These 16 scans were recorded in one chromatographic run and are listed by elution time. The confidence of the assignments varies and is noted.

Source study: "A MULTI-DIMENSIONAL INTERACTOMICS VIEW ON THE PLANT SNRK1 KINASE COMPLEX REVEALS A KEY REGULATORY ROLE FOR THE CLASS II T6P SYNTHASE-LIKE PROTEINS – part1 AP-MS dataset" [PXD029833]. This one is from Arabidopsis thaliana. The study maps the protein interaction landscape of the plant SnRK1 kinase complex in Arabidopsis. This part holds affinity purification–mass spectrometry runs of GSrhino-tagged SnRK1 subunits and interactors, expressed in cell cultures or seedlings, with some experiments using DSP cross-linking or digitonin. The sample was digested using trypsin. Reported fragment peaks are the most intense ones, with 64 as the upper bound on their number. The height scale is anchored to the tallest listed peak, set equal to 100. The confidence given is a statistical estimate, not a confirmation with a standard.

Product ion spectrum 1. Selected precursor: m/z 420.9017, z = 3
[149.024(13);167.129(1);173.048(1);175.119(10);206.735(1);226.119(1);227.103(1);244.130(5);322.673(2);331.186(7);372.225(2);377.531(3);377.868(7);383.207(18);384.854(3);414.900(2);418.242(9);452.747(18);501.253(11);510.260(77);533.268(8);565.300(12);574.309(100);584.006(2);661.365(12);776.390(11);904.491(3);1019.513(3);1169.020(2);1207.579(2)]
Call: LKGVSDSQASIR 85%; none of these 15%
Precursor mass error: -0.1 ppm
Cleavage: one end was not made by the enzyme
Residues the ladder does not order: G3-S5, S7-I11
Ion assignments: y1 +R at 175.12, y6 at 661.37, y6(2+) at 331.19, y7 +D at 776.39, y10 +GVS at 1019.51, y10(2+) at 510.26, y11(2+) +K at 574.31, y11(3+) at 383.21, y6-17(2+) at 322.67, y10-18(2+) at 501.25, y11-18(2+) at 565.30, parent-18(3+) at 414.90, int(GVS-18) at 226.12, int(GVS) at 244.13, int(KGVS) at 372.23

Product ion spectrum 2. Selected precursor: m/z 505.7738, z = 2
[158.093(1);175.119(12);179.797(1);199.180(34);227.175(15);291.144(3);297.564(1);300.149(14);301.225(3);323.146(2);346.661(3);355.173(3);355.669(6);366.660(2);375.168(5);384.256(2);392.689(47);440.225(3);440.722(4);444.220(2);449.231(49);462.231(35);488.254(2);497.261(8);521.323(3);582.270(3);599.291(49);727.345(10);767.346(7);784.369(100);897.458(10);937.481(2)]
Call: LLGQHSAER 99%
Precursor mass error: +2.5 ppm
Cleavage: one end was not made by the enzyme
Residues the ladder does not order: S6-E8
Ion assignments: y1 +R at 175.12, y4 +SAE at 462.23, y5 +H at 599.29, y5(2+) at 300.15, y6 +Q at 727.35, y7 +G at 784.37, y7(2+) at 392.69, y8 +L at 897.46, y8(2+) at 449.23, b2 +LL at 227.18, y1-17 at 158.09, y4-18 at 444.22, y5-18(2+) at 291.14, y6-18(2+) at 355.17, y6-17(2+) at 355.67, y7-17 at 767.35, y8-18(2+) at 440.23, y8-17(2+) at 440.72, a2 at 199.18, parent-17(2+) at 497.26, int(GQH) at 323.15

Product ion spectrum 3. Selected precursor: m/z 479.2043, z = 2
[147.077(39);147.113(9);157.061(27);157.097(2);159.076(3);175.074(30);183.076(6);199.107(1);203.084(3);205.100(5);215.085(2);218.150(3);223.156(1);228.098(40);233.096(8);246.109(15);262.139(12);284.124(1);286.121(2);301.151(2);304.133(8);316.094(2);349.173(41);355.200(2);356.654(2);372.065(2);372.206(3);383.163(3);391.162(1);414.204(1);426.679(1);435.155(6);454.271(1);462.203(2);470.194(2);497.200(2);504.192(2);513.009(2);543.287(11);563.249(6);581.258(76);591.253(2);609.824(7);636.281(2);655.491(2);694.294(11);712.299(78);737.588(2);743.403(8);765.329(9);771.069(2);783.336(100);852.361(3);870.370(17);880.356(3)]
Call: SSAMTMSDK 99%
Precursor mass error: -0.3 ppm
Cleavage: one end was not made by the enzyme
Residues the ladder does not order: T5-M6
Ion assignments: y1 +K at 147.11, y2 +D at 262.14, y3 +S at 349.17, y5 +TM at 581.26, y6 +M at 712.30, y6(2+) at 356.65, y7 +A at 783.34, y8 +S at 870.37, b2 +SS at 175.07, b3 +A at 246.11, y4-18 at 462.20, y5-18 at 563.25, y6-18 at 694.29, y7-18 at 765.33, y7-18(2+) at 383.16, y8-18 at 852.36, y8-18(2+) at 426.68, b2-18 at 157.06, b3-18 at 228.10, a2 at 147.08, parent-18(2+) at 470.19, int(SA) at 159.08, int(AM) at 203.08, int(MT-28) at 205.10, int(MT-18) at 215.09, int(MT) at 233.10, int(AMT-18) at 286.12, int(AMT) at 304.13, int(SAMT) at 391.16, int(TMSD) at 435.16

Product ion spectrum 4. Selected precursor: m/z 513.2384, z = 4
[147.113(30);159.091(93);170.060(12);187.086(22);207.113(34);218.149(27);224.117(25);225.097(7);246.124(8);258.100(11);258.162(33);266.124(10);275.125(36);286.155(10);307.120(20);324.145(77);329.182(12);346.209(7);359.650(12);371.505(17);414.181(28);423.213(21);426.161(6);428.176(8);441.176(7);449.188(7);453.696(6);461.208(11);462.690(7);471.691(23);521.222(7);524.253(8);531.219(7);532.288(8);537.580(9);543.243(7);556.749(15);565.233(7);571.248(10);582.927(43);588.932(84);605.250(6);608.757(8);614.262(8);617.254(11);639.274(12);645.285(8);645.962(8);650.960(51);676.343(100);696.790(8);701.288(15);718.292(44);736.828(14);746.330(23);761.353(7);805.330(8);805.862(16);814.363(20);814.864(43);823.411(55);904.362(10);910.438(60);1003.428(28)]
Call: VWHHQEADHSFGSWQAK 99%
Precursor mass error: +0.2 ppm
Cleavage: one end was not made by the enzyme
Residues the ladder does not order: H4-D8, G12-S13
Ion assignments: y1 +K at 147.11, y2 +A at 218.15, y3 +Q at 346.21, y4 +W at 532.29, y6 +GS at 676.34, y7 +F at 823.41, y8 +S at 910.44, y9(2+) +H at 524.25, y14(2+) at 814.36, y14(3+) at 543.24, y15(3+) +H at 588.93, y16(3+) +W at 650.96, b2 +VW at 286.16, b3 +H at 423.21, b8 at 1003.43, b10(2+) +HS at 614.26, y3-17 at 329.18, y13-18(2+) at 736.83, y14-17(2+) at 805.86, a2 at 258.16, int(HS) at 225.10, int(HQ) at 266.12, int(HH) at 275.13, int(WH) at 324.15, W immonium at 159.09

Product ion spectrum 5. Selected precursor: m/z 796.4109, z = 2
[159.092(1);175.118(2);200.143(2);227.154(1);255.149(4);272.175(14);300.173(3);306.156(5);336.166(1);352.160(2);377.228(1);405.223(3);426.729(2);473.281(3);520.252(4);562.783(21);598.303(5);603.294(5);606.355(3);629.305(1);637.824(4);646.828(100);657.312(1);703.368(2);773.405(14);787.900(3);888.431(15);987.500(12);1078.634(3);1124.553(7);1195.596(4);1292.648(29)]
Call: WIPAHVDHYGLGAR 99%
Precursor mass error: +1.1 ppm
Cleavage: one end was not made by the enzyme
Residues the ladder does not order: H8-Y9, G10-A13
Ion assignments: y1 +R at 175.12, y5 at 473.28, y7 +HY at 773.41, y8 +D at 888.43, y9 +V at 987.50, y10 +H at 1124.55, y10(2+) at 562.78, y11 +A at 1195.60, y11(2+) at 598.30, y12 +P at 1292.65, y12(2+) at 646.83, y13(2+) +I at 703.37, b2 +WI at 300.17, y12-18(2+) at 637.82, a2 at 272.18, parent-17(2+) at 787.90, int(PAH) at 306.16, int(HVD) at 352.16, int(PAHV) at 405.22, int(PAHVD) at 520.25, int(PAHVDH) at 657.31, W immonium at 159.09

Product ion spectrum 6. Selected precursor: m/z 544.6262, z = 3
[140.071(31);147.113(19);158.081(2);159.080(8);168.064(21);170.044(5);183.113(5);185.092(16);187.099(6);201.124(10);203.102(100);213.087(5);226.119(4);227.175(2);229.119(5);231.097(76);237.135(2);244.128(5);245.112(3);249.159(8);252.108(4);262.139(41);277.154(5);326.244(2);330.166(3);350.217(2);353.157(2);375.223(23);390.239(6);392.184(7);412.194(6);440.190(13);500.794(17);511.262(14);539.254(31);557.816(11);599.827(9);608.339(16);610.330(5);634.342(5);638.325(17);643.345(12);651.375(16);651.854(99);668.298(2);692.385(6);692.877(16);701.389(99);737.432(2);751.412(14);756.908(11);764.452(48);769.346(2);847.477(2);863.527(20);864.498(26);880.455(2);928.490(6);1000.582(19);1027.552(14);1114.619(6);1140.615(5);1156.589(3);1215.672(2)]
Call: no reliable match

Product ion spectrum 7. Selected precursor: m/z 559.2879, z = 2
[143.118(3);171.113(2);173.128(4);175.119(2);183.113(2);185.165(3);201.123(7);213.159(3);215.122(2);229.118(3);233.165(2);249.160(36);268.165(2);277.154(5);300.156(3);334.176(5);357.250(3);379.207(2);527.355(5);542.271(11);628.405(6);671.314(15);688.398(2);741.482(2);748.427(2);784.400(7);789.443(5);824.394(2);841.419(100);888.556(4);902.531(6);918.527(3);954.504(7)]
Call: YIGLEYFGR 99%
Precursor mass error: +0.8 ppm
Cleavage: one end was not made by the enzyme
Residues the ladder does not order: F7-G8
Ion assignments: y1 +R at 175.12, y3 +FG at 379.21, y4 +Y at 542.27, y5 +E at 671.31, y6 +L at 784.40, y7 +G at 841.42, y8 +I at 954.50, b2 +YI at 277.15, b3 +G at 334.18, y7-17 at 824.39, a2 at 249.16, int(IG-28) at 143.12, int(IG) at 171.11, int(GLE) at 300.16

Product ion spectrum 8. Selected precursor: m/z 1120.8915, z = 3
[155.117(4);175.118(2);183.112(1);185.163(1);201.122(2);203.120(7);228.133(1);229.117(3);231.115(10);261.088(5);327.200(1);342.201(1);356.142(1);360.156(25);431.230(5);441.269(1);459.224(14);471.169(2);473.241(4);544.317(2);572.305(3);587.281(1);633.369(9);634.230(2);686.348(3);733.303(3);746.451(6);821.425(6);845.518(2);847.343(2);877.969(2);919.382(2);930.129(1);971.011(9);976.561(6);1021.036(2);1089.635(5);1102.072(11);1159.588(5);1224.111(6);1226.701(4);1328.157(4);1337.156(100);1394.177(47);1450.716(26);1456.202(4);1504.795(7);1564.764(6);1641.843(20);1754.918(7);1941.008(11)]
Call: VMEVINPEEDYVWIHDYHLMVLPTFLR with an M+2 precursor 99%
Residues the ladder does not order: V1-M2, P7-E8, Y11-V12, D16-Y17, P23-L26
Ion assignments: y1 +R at 175.12, y5 at 633.37, y6 +L at 746.45, y7 +V at 845.52, y8 +M at 976.56, y9 +L at 1089.64, y10 +H at 1226.70, y12 +DY at 1504.80, y13 +H at 1641.84, y13(2+) at 821.43, y14 +I at 1754.92, y14(2+) at 877.97, y15 +W at 1941.01, y15(2+) at 971.01, y17(2+) +YV at 1102.07, y18(2+) +D at 1159.59, y19(2+) +E at 1224.11, y21(2+) +PE at 1337.16, y22(2+) +N at 1394.18, y23(2+) +I at 1450.72, y25(2+) +EV at 1564.76, b2 +VM at 231.12, b3 +E at 360.16, b4 +V at 459.22, b5 +I at 572.31, b6 +N at 686.35, y21-18(2+) at 1328.16, a2 at 203.12, a4 at 431.23, a5 at 544.32, int(EV-28) at 201.12, int(IN) at 228.13, int(EV) at 229.12, int(ME) at 261.09, int(VIN) at 327.20, int(EVI) at 342.20, int(PEE) at 356.14, int(PEED) at 471.17, int(MEVI) at 473.24, int(PEEDY) at 634.23, int(PEEDYV) at 733.30

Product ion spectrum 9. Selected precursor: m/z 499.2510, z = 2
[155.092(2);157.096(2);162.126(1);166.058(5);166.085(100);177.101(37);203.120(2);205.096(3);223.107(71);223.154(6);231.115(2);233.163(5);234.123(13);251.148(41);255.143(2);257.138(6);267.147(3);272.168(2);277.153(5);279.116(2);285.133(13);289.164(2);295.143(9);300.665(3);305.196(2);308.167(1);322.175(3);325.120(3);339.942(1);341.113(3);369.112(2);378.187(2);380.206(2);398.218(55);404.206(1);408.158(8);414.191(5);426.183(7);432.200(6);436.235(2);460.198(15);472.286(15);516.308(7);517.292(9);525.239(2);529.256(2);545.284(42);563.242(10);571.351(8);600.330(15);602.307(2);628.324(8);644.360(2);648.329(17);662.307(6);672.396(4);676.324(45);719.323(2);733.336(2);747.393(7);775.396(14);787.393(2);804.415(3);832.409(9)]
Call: LHFFMVGF 99%
Precursor mass error: -1.7 ppm
Cleavage: one end was not made by the enzyme
Residues the ladder does not order: L1-H2
Ion assignments: y1 +F at 166.09, y2 +G at 223.11, y3 +V at 322.18, b2 +LH at 251.15, b3 +F at 398.22, b4 +F at 545.28, b5 +M at 676.32, b6 +V at 775.40, b7 +G at 832.41, y2-18 at 205.10, b3-18 at 380.21, a2 at 223.15, a4 at 517.29, a5 at 648.33, a6 at 747.39, a7 at 804.42, int(VG) at 157.10, int(MV-28) at 203.12, int(MV) at 231.12, int(HF-28) at 257.14, int(FF-28) at 267.15, int(FM) at 279.12, int(HF) at 285.13, int(FF) at 295.14, int(FFM) at 426.18, int(HFF) at 432.20, int(HFFM) at 563.24

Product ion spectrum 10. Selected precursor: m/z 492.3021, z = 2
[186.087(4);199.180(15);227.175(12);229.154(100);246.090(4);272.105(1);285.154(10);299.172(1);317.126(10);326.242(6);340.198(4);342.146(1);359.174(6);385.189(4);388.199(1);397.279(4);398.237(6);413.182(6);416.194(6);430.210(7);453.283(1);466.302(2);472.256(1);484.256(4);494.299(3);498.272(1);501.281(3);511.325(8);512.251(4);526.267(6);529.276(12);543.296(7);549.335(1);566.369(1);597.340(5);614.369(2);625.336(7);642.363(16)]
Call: IIVANMLPL 99%
Precursor mass error: +1.1 ppm
Cleavage: one end was not made by the enzyme
Residues the ladder does not order: P8-L9
Ion assignments: y2 +PL at 229.15, b2 +II at 227.18, b3 +V at 326.24, b4 +A at 397.28, b5 +N at 511.33, b6 +M at 642.36, b5-17 at 494.30, b6-17 at 625.34, a2 at 199.18, a6 at 614.37, int(AN) at 186.09, int(NM) at 246.09, int(VAN) at 285.15, int(ANM) at 317.13, int(NML) at 359.17, int(IVAN) at 398.24, int(VANM) at 416.19, int(ANML) at 430.21

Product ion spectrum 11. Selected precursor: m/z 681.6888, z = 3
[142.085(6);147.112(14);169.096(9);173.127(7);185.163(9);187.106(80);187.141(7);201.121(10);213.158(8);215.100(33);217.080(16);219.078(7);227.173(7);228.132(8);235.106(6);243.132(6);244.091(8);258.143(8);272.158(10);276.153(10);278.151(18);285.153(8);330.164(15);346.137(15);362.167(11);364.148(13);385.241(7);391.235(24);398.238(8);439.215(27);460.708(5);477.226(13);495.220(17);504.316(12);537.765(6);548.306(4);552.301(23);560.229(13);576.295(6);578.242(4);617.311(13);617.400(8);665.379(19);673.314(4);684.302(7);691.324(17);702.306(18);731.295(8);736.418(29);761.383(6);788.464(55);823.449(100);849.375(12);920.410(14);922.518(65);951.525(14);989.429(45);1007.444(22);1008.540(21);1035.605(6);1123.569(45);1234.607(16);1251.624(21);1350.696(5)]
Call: DVFSELVQDGYGNLIIMK with an M+2 precursor 90%
Residues the ladder does not order: D1-V2, S4-E5, G12-N13
Ion assignments: y1 +K at 147.11, y2 +M at 278.15, y3 +I at 391.24, y4 +I at 504.32, y5 +L at 617.40, y7 +GN at 788.46, y8 +Y at 951.53, y9 +G at 1008.54, y10 +D at 1123.57, y11 +Q at 1251.62, y12 +V at 1350.70, b2 +DV at 215.10, b3 +F at 362.17, b5 +SE at 578.24, b6 +L at 691.32, y11-17 at 1234.61, y11-18(2+) at 617.31, b5-18 at 560.23, b6-18 at 673.31, a2 at 187.11, int(GNL) at 285.15, int(SEL) at 330.16, int(FSE-18) at 346.14, int(FSE) at 364.15, int(GNLI) at 398.24
Likely co-fragmented peptide: DMKPETFASLVSAILYEK [z=3] - y2 at 276.15, y3 at 439.22, y4 at 552.30, y5 at 665.38, b6 at 702.31, y6 at 736.42, y7 at 823.45, b7 at 849.38, b8 at 920.41, y8 at 922.52, b9 at 1007.44, y9 at 1035.61

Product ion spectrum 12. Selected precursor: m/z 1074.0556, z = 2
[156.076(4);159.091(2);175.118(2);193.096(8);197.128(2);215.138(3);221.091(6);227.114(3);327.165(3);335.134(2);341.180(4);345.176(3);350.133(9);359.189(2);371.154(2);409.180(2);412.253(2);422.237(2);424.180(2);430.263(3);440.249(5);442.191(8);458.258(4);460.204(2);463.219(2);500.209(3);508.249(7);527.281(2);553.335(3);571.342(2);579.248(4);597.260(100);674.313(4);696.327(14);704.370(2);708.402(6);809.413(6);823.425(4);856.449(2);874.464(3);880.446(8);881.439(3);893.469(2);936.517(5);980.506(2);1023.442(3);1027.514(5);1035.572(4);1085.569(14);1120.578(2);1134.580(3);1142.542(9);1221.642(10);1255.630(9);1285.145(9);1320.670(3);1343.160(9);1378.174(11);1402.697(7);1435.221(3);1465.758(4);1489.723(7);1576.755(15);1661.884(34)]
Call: LTGSVLSSFLDFALVPGSEAH 50%; LTGSVISSFLDFALVPGSEAH 50%
Leucine and isoleucine cannot be told apart here.
Ion assignments for the first candidate: y1 +H at 156.08, y2 +A at 227.11, y5 +GSE at 500.21, y6 +P at 597.26, y7 +V at 696.33, y8 +L at 809.41, y9 +A at 880.45, y10 +F at 1027.51, y11 +D at 1142.54, y12 +L at 1255.63, y13 +F at 1402.70, y14 +S at 1489.72, y15 +S at 1576.76, b2 +LT at 215.14, b4 +GS at 359.19, b5 +V at 458.26, b6 +L at 571.34, b11 at 1120.58, y6-18 at 579.25, b2-18 at 197.13, b4-18 at 341.18, b5-18 at 440.25, b6-18 at 553.34, b9-18 at 874.46, b13-18 at 1320.67, a5 at 430.26, int(TGSV) at 345.18, int(PGSE) at 371.15, int(PGSEA) at 442.19, int(SFLD) at 463.22

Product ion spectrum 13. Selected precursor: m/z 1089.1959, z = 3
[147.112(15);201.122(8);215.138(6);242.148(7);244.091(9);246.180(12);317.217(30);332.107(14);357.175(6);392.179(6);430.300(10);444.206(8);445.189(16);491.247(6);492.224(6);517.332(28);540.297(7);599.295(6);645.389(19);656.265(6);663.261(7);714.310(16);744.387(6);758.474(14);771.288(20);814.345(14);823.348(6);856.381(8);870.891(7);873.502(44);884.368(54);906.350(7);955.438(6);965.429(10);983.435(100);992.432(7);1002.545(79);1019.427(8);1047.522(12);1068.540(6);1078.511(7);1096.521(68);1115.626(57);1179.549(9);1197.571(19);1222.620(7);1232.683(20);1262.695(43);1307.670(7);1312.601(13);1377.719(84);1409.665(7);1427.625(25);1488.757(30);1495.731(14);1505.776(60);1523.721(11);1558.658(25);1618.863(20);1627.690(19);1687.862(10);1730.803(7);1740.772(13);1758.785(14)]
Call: TDHTGGSDIVLTDDMSLQDFLEDLQSLAVK with an M+2 precursor 99%
Residues the ladder does not order: T1-S7
Ion assignments: y1 +K at 147.11, y2 +V at 246.18, y3 +A at 317.22, y4 +L at 430.30, y5 +S at 517.33, y6 +Q at 645.39, y7 +L at 758.47, y8 +D at 873.50, y9 +E at 1002.55, y10 +L at 1115.63, y11 +F at 1262.70, y12 +D at 1377.72, y13 +Q at 1505.78, y14 +L at 1618.86, b7 at 656.27, b8 +D at 771.29, b9 +I at 884.37, b10 +V at 983.44, b10(2+) at 492.22, b11 +L at 1096.52, b12 +T at 1197.57, b12(2+) at 599.30, b13 +D at 1312.60, b14 +D at 1427.63, b14(2+) at 714.31, b15 +M at 1558.66, b16(2+) +S at 823.35, b17 +L at 1758.79, y13-17 at 1488.76, y13-18(2+) at 744.39, b10-18 at 965.43, b11-18 at 1078.51, b12-18 at 1179.55, b16-18 at 1627.69, b16-18(2+) at 814.35, b17-18 at 1740.77, b17-18(2+) at 870.89, b19-18(2+) at 992.43, a9 at 856.38, a10 at 955.44, int(SL) at 201.12, int(LT) at 215.14, int(LQ) at 242.15, int(QD) at 244.09, int(TDD) at 332.11, int(LQD) at 357.18, int(SLQD) at 444.21, int(LTDD) at 445.19

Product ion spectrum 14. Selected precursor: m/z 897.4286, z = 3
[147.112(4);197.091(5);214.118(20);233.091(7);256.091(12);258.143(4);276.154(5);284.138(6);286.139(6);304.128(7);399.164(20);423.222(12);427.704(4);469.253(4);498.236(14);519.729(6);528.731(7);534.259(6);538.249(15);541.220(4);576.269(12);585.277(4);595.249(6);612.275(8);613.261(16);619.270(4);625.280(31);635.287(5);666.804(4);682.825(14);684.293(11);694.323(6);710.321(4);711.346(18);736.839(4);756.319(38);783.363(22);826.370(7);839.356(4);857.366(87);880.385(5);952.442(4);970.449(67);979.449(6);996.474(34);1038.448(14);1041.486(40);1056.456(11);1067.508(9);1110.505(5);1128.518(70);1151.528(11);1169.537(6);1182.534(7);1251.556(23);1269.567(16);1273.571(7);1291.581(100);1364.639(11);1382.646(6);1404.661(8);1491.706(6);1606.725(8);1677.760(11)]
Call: VNPW[+15.9949]DVDAVADSLYSAITMSDFEK with an M+1 precursor 80%; VNP[+15.9949]WDVDAVADSLYSAITMSDFEK with an M+1 precursor 10%
Too few site-determining ions to place the modification firmly.
Ion assignments for the first candidate: y1 +K at 147.11, y2 +E at 276.15, y3 +F at 423.22, y4 +D at 538.25, y5 +S at 625.28, y6 +M at 756.32, y7 +T at 857.37, y8 +I at 970.45, y9 +A at 1041.49, y10 +S at 1128.52, y11 +Y at 1291.58, y12 +L at 1404.66, y13 +S at 1491.71, y14 +D at 1606.73, y15 +A at 1677.76, b2 +VN at 214.12, y2-18 at 258.14, y7-18 at 839.36, y8-18 at 952.44, y10-18 at 1110.51, y11-18 at 1273.57, y12-17(2+) at 694.32, b2-17 at 197.09, int(VDA) at 286.14

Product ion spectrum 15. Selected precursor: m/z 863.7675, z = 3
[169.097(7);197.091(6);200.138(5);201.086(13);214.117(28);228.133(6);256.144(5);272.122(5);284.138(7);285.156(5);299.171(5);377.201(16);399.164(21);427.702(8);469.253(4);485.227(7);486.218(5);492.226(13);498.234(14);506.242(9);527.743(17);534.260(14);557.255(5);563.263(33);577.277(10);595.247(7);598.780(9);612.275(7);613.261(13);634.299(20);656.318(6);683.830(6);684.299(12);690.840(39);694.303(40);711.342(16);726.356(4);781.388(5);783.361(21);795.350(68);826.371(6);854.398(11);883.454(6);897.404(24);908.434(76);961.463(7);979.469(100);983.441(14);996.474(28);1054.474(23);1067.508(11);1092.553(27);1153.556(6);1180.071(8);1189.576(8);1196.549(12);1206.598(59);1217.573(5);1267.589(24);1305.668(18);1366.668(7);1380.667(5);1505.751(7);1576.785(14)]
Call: VNPW[+15.9949]DVDAVAEAVNLALTMGETEK with an M+1 precursor 75%; VNP[+15.9949]WDVDAVAEAVNLALTMGETEK with an M+1 precursor 10%
Too few site-determining ions to place the modification firmly.
Ion assignments for the first candidate: y3 +TEK at 377.20, y4 +E at 506.24, y5 +G at 563.26, y6 +M at 694.30, y7 +T at 795.35, y8 +L at 908.43, y9 +A at 979.47, y10 +L at 1092.55, y11 +N at 1206.60, y12 +V at 1305.67, y14 +EA at 1505.75, y15 +A at 1576.79, b2 +VN at 214.12, y9-18 at 961.46, y11-17 at 1189.58, b2-17 at 197.09, int(NL-28) at 200.14, int(AE) at 201.09, int(NL) at 228.13, int(AEA) at 272.12, int(AVN) at 285.16, int(NLA) at 299.17

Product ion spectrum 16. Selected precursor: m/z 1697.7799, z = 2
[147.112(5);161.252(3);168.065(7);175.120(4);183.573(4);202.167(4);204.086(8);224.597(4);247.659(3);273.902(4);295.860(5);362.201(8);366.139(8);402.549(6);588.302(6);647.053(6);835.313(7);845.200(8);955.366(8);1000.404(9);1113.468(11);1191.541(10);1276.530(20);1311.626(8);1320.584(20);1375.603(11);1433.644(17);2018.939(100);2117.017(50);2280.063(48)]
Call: DGFSSETEFLYVGSLNVDIETNEQEEVSQK with an M+1 precursor 90%
Residues the ladder does not order: D1-L10, G13-I19, T21-V27, S28-Q29
Ion assignments: y1 +K at 147.11, y3 +SQ at 362.20, y10 at 1191.54, y11 +E at 1320.58, y18 at 2018.94, b10 at 1113.47, b11 +Y at 1276.53, b12 +V at 1375.60, b8-18 at 835.31